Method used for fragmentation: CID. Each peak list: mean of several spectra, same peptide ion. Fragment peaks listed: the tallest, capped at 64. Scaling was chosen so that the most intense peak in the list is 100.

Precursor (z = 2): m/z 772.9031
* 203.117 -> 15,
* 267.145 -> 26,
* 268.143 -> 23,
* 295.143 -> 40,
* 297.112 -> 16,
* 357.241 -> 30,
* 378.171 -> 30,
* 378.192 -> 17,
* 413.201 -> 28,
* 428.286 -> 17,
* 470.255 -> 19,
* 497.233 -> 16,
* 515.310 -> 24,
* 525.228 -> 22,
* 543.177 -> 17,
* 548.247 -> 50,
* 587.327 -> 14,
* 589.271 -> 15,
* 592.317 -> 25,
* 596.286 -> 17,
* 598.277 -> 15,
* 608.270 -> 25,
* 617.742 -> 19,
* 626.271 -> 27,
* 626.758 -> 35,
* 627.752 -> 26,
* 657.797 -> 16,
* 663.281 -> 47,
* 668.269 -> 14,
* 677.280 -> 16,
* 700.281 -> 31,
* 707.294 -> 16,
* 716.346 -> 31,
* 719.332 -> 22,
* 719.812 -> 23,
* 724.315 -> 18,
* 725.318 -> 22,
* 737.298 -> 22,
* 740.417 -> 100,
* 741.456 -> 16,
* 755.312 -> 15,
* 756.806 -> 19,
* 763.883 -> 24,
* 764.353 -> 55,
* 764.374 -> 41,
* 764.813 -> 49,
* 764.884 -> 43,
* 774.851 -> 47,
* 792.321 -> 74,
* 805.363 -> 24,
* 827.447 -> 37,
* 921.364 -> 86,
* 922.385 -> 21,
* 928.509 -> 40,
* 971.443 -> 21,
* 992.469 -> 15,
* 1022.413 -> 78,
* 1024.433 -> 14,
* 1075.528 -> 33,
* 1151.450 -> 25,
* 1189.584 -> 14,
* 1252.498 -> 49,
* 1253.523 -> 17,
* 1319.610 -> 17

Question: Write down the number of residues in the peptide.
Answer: It contains 15 residues.

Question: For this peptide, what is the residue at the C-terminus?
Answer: K, that is, lysine.

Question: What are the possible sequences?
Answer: LLENM[Oxidation]TSPGASAPLK
Conf.: 99%

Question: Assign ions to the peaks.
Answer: 740.417 y8, 764.884 precursor-NH3++ iso1, 764.374 precursor-NH3++, 928.509 y10, 827.447 y9, 1075.528 y11, 716.346 y14++, 357.241 y3, 805.363 b7, 515.310 y5, 763.883 precursor-H2O++, 470.255 b4, 428.286 y4, 1189.584 y12

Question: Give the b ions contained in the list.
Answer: b4 and b7.

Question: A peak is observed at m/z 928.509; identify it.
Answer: The peak at m/z 928.509 is assigned to y10, which represents the last 10 residues (TSPGASAPLK), charge 1+.